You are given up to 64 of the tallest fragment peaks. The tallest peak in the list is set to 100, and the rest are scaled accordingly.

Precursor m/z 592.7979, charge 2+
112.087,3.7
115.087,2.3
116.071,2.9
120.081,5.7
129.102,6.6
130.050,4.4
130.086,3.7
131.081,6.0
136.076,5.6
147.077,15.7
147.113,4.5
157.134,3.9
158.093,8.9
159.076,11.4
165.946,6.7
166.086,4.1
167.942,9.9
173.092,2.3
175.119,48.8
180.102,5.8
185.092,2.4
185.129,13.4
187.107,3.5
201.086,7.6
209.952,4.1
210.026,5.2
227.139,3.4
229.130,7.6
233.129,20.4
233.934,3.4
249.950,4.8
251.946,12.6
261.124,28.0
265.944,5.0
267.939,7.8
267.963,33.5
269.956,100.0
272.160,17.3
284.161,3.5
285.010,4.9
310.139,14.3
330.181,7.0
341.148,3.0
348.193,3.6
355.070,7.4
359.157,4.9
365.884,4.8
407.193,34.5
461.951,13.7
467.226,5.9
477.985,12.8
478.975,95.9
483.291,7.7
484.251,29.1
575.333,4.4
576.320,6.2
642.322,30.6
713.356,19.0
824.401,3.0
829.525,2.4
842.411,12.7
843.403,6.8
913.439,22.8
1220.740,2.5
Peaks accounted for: 175.119: y(1), 484.251: y(4), 642.322: y(6), 713.356: y(7), 913.439: y(9), 159.076: b(2), 272.160: b(3), 158.093: y(1)-NH3, 467.226: y(4)-NH3, 131.081: a(2), 310.139: int(PPD), 359.157: int(EAGT), 112.087: Imm-R-NH3
Peptide candidates:
1. SAIAEAGTPPDR (99%)
Molecular formula: C49H81N15O19
Precursor error: -1.7 ppm
Matched intensity: 28%
Backbone bonds with an ion: 6 of 11
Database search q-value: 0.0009
Protein match: Uncharacterized protein SED0024 (SED0024, Q79PG5)
Species: Synechococcus elongatus
Neutral mass: 1183.581 Da
Residues whose order the peaks leave open: S1-A2, A4-E5, G7-T8, P9-D11

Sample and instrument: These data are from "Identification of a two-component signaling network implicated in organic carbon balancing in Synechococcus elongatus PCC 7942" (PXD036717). Species sampled: Synechococcus elongatus PCC 7942 = FACHB-805. Conditions of this sample: strain: PCC 7942; material: cells; genotype: sucrose export strain (CscB-SPS); extract: streptavidin-enriched biotinylated proteins; comparison: ManS-APEX2 bait versus parent strain without fusion. Protein cleavage by trypsin. The instrument in this experiment was Q Exactive. The peak lists were processed by MaxQuant, which moves fragments of known charge to their 1+ m/z.